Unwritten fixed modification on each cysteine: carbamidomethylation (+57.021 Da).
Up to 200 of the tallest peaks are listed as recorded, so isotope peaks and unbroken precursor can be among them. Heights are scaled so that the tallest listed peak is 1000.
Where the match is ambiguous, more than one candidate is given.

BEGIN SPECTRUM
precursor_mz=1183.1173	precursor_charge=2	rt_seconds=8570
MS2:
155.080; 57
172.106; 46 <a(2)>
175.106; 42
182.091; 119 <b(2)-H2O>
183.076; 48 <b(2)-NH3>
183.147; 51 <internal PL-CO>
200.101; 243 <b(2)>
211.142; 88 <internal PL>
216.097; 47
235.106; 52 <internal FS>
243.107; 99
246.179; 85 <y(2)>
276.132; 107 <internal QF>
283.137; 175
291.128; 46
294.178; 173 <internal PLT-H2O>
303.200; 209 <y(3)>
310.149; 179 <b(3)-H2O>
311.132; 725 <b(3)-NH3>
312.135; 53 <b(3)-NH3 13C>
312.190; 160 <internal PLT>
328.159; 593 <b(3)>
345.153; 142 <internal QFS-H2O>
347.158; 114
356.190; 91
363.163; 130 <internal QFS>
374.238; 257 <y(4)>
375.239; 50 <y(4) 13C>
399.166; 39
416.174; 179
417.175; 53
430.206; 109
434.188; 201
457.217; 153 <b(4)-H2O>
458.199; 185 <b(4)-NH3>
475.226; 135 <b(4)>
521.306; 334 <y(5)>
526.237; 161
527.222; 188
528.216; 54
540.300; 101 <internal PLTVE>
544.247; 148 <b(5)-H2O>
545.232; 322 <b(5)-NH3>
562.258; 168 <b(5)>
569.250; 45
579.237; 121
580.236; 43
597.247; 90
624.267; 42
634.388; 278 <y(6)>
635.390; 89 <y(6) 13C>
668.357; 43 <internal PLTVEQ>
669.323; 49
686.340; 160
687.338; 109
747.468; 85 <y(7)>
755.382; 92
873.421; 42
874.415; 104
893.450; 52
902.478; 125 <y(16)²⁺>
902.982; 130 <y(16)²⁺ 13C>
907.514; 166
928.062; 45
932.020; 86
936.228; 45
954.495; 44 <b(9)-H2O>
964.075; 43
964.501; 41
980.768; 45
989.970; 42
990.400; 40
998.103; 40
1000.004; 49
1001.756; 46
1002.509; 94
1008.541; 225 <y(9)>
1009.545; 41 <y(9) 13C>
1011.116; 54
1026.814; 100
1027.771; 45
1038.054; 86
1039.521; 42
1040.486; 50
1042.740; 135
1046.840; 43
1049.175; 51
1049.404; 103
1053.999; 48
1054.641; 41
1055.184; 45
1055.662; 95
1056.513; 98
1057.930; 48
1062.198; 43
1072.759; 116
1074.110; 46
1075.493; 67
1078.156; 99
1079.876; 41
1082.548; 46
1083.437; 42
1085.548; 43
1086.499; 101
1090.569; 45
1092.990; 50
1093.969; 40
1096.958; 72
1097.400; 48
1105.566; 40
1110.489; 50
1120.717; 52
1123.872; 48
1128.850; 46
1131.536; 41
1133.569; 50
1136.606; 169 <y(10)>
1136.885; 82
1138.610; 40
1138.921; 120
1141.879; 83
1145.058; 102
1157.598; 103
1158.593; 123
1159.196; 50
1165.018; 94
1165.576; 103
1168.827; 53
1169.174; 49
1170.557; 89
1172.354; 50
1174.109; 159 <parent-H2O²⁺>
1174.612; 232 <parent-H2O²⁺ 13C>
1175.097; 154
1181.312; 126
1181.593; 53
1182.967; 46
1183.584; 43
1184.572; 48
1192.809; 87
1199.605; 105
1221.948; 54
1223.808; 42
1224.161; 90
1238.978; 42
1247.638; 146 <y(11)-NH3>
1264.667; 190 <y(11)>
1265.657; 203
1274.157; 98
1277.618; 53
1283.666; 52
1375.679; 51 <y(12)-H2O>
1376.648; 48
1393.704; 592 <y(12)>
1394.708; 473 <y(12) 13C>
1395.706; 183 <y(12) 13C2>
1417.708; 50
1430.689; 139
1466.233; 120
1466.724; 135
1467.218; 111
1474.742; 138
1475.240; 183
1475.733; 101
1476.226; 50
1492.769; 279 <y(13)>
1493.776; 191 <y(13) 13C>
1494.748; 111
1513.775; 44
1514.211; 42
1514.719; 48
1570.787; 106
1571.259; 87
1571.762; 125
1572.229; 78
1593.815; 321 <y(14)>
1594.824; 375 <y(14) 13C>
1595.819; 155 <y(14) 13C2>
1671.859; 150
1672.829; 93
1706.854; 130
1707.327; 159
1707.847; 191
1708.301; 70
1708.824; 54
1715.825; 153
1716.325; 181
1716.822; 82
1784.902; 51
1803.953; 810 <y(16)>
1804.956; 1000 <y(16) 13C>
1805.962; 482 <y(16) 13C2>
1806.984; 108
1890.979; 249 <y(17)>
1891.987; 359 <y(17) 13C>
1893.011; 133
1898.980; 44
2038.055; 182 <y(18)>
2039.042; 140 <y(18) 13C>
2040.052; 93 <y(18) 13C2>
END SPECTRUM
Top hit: QAQFSPLTVEQQTCILFAGVK 99%
Modifications: only the fixed ones
Formula: C106H169N27O32S
Calculated mass: 2364.2148 Da
Mass error: +2.2 ppm
Bonds covered: 16 of 20

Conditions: The peptides result from digestion with trypsin. The instrument was Q Exactive, and the fragmentation method was HCD.